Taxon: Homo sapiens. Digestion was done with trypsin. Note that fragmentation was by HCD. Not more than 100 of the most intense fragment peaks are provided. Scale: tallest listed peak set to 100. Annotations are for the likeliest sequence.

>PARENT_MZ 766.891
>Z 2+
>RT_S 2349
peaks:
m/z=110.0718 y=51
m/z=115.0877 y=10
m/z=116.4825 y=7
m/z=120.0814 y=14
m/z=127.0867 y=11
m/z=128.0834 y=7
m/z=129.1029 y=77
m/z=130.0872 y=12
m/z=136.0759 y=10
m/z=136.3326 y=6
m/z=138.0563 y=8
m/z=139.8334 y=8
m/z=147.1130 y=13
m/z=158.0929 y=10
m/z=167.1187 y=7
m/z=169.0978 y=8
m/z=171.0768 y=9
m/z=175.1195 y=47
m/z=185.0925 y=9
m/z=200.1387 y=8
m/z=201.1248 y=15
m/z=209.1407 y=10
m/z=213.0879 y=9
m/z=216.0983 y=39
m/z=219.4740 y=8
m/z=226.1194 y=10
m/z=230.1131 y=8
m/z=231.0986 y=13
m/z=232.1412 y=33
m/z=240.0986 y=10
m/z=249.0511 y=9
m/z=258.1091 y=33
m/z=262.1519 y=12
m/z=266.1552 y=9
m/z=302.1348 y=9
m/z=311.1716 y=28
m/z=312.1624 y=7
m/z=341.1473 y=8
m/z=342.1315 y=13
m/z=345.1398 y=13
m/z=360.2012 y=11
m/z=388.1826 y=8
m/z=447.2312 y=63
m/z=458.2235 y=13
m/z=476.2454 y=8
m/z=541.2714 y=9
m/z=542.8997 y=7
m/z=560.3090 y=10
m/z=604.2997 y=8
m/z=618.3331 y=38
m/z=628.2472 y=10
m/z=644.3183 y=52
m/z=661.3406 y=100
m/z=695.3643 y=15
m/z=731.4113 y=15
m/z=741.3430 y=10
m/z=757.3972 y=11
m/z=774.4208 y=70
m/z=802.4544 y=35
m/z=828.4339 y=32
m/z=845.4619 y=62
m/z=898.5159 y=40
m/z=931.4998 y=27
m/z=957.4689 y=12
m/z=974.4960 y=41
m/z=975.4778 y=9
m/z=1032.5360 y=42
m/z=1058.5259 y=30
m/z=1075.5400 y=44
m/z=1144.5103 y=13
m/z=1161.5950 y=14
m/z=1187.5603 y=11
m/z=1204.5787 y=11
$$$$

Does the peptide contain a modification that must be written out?
Yes, this peptide has deamidation on Q12.

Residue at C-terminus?
R, arginine.

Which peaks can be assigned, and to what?
y1+ = 175.1195, y2+ = 232.1412, y6+ = 661.3406, y7+ = 774.4208, y8+ = 845.4619, y9+ = 974.4960, y10+ = 1075.5400, y11+ = 1204.5787, b2+ = 201.1248, b4+ = 458.2235, y1-NH3+ = 158.0929, y6-NH3+ = 644.3183, y7-NH3+ = 757.3972, y8-NH3+ = 828.4339, y9-NH3+ = 957.4689, y10-NH3+ = 1058.5259, y11-NH3+ = 1187.5603, b3-H2O+ = 311.1716, b5-H2O+ = 541.2714, b7-H2O+ = 741.3430, ET-H2O internal = 213.0879, SQ internal = 216.0983, QE-CO internal = 230.1131, ET internal = 231.0986, QE-H2O internal = 240.0986, QE internal = 258.1091, TEA internal = 302.1348, SQE internal = 345.1398

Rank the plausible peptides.
LSQETEALGRSQ[Deamidated]GR
Reliability: 90%
Alternative assignments: LSQETEALGR[Deamidated]SQGR, probability 5%

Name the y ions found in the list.
y1, y2, y6, y7, y8, y9, y10 and y11.

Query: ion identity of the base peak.
The ion at m/z 661.3406 is y6+, corresponding to the last 6 residues (GRSQGR), charge 1+.

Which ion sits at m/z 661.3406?
Identity of m/z 661.3406: y6+ - the last 6 residues (GRSQGR), charge 1+.